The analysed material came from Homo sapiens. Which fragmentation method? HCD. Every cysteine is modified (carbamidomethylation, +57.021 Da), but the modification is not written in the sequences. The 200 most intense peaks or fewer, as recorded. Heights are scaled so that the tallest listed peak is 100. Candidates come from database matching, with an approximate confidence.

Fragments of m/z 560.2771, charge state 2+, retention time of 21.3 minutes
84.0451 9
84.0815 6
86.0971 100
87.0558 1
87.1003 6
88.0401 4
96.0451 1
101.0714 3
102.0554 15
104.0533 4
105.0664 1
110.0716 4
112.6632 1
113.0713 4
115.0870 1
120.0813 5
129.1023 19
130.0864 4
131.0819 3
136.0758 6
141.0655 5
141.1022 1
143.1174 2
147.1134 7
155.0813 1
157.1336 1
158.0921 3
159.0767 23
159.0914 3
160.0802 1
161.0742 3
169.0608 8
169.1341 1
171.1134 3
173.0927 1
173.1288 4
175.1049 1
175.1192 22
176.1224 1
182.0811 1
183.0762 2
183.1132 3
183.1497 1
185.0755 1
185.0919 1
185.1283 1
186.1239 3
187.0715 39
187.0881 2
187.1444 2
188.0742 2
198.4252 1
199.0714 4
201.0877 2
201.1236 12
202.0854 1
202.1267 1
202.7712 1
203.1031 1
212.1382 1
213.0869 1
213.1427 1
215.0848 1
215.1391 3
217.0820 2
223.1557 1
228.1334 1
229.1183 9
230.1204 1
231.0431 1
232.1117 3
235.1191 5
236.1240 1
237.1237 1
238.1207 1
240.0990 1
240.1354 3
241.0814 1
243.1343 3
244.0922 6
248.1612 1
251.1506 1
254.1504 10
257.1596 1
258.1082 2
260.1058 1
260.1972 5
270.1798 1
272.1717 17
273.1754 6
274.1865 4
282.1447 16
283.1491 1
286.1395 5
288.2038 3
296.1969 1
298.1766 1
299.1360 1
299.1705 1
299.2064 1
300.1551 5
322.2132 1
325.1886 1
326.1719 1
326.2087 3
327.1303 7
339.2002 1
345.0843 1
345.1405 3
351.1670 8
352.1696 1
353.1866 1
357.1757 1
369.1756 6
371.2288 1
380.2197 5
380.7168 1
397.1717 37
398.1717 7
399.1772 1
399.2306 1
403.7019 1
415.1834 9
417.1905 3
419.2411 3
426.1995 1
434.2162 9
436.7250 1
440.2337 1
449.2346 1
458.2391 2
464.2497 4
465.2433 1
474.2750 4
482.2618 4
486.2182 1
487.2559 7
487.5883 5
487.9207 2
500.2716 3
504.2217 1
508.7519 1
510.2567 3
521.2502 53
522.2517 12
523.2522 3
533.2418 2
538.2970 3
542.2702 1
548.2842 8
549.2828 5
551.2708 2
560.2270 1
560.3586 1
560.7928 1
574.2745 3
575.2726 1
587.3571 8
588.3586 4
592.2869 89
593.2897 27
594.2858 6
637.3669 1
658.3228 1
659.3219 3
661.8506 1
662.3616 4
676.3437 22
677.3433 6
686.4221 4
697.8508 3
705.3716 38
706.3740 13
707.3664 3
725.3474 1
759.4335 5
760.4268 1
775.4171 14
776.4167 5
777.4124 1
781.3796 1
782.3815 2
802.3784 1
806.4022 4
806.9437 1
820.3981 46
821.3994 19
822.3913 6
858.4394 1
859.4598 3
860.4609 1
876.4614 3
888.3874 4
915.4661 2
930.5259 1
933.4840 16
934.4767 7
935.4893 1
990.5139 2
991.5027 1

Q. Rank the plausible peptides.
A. EGLDLASCVR, 0.99

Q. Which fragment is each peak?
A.
mz,ion
84.0451,imm E-H2O
86.0971,imm L/I
87.1003,imm L/I isotope
88.0401,imm D
102.0554,a1
143.1174,GL-CO internal
157.1336,LA-CO internal
158.0921,y1-NH3
159.0767,a2
160.0802,a2 isotope
169.0608,b2-H2O
171.1134,GL internal
175.1192,y1
176.1224,y1 isotope
185.1283,LA internal
187.0715,b2
188.0742,b2 isotope
201.1236,LD-CO internal
202.1267,LD-CO internal isotope
229.1183,LD internal
230.1204,LD internal isotope
232.1117,CV-CO internal
257.1596,y2-NH3
260.1058,CV internal
274.1865,y2
282.1447,b3-H2O
283.1491,b3-H2O isotope
286.1395,GLD internal
300.1551,b3
353.1866,y6 2+
397.1717,b4-H2O
398.1717,b4-H2O isotope
399.1772,b4-H2O 2nd isotope
415.1834,b4
417.1905,y3-NH3
434.2162,y3
458.2391,y8-H2O 2+
504.2217,y4-NH3
510.2567,b5-H2O
521.2502,y4
522.2517,y4 isotope
523.2522,y4 2nd isotope
551.2708,precursor-H2O 2+
574.2745,y5-H2O
575.2726,y5-H2O isotope
592.2869,y5
593.2897,y5 isotope
705.3716,y6
706.3740,y6 isotope
820.3981,y7
821.3994,y7 isotope
915.4661,y8-H2O
933.4840,y8

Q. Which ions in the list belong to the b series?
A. b2, b3 and b4.

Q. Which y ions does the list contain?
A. y1, y2, y3, y4, y5, y6, y7 and y8.